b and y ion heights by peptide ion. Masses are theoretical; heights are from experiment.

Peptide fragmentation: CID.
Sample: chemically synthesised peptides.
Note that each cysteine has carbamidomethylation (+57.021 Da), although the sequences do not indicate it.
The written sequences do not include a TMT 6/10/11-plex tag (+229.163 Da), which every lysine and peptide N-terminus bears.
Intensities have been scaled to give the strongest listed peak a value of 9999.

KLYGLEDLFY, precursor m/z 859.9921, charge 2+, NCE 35
517.344|300 <b5++>
581.865|900 <b6++>
587.428|300 <b1>
639.379|9999 <b7++>
695.921|6298 <b8++>
700.512|200 <b2>
769.455|4499 <b9++>
1033.681|200 <b5>
1162.724|200 <b6>
1277.751|300 <b7>
1390.835|200 <b8>

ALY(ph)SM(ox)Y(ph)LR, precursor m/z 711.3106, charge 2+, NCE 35
288.203|3999 <y2>
301.207|7597 <b1>
414.291|6000 <b2>
531.233|3501 <y3>
561.211|500 <y7++>
657.321|9999 <b3>
678.268|7797 <y4>
744.353|1800 <b4>
765.300|5400 <y5>
891.388|2600 <b5>
1008.330|4399 <y6>
1121.414|7201 <y7>
1134.418|3100 <b6>
1247.502|6098 <b7>

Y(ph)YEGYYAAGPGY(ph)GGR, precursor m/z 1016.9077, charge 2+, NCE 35
289.162|200 <y3>
443.184|200 <y9++>
473.200|1999 <b1>
532.192|400 <y4>
589.213|900 <y5>
606.248|500 <y11++>
634.758|200 <y12++>
636.263|1000 <b2>
686.266|4199 <y6>
699.280|200 <y13++>
743.287|7299 <y7>
765.306|4099 <b3>
780.811|200 <y14++>
814.324|4499 <y8>
822.327|1600 <b4>
885.361|5200 <y9>
985.391|9999 <b5>
1048.425|3300 <y10>
1148.454|5200 <b6>
1211.488|1700 <y11>
1219.491|5200 <b7>
1268.510|4099 <y12>
1290.528|7299 <b8>
1347.550|3601 <b9>
1397.552|300 <y13>
1444.602|400 <b10>
1501.624|400 <b11>
1560.615|1600 <y14>
1744.653|400 <b12>
1801.675|200 <b13>
1858.696|800 <b14>